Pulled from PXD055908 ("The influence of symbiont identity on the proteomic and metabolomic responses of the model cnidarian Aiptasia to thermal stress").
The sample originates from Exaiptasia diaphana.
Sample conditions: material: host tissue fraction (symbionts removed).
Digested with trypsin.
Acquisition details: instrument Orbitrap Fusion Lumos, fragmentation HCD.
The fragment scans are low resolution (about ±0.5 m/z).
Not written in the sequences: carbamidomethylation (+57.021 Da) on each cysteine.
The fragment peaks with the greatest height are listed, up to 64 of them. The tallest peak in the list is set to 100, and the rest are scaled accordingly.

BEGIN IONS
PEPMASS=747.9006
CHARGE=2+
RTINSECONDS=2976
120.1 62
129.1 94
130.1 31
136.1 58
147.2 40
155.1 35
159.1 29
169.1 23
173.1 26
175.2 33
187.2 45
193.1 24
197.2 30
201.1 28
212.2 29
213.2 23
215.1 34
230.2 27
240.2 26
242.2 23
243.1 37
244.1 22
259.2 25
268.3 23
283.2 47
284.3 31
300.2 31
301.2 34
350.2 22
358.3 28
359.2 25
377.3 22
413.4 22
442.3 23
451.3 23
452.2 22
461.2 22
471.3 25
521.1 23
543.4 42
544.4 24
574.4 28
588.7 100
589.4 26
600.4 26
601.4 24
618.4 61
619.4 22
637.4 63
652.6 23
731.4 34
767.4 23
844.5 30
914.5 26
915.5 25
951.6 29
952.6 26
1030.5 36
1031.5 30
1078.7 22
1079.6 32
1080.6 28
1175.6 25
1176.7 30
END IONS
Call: LTAEEALSHPWLK
How sure: almost certain, 99%
Mods: none; Formula: C69H107N17O20; Theoretical neutral mass: 1493.7878 Da; Share of listed intensity explained: 23%; Bonds covered: 6 of 12; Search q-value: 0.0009; Observed mass: 1493.787 Da
Matched peaks: 129.1: y1-18; 147.2: y1; 159.1: W immonium; 187.2: a2; 197.2: b2-18; 215.1: b2; 242.2: y2-18; 268.3: b3-18; 543.4: y4; 618.4: b11(2+); 767.4: y6; 951.6: y8